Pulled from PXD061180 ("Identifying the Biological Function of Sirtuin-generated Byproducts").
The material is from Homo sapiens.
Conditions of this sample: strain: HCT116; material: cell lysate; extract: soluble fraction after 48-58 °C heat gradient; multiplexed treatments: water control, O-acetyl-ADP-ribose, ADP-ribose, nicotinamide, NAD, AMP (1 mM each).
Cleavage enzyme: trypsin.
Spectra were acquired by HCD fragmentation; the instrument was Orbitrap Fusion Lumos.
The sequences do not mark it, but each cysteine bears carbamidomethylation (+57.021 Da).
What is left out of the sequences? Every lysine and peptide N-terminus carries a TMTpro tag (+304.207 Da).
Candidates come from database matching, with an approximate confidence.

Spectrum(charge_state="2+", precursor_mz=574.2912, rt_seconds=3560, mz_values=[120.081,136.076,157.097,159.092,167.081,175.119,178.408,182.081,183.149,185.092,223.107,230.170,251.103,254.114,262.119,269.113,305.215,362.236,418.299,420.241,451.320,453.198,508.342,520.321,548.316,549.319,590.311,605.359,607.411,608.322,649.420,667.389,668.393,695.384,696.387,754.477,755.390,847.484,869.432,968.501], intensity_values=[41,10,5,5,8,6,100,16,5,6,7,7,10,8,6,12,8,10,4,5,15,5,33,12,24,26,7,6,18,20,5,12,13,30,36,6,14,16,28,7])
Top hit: GWFPSSY - 0.95
PTMs: only the fixed ones | Molecular formula: C50[13C]7H75N9[15N]2O14 | Precursor error: +0.7 ppm | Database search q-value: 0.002 | Measured neutral mass: 1146.568 Da
Marked peaks: 120.08 (Imm-F), 136.08 (Imm-Y), 159.09 (Imm-W), 182.08 (y1), 251.10 (y2-H2O), 269.11 (y2), 305.22 (whole tag), 362.24 (b1), 453.20 (y4), 520.32 (a2), 548.32 (b2), 667.39 (a3), 695.38 (b3)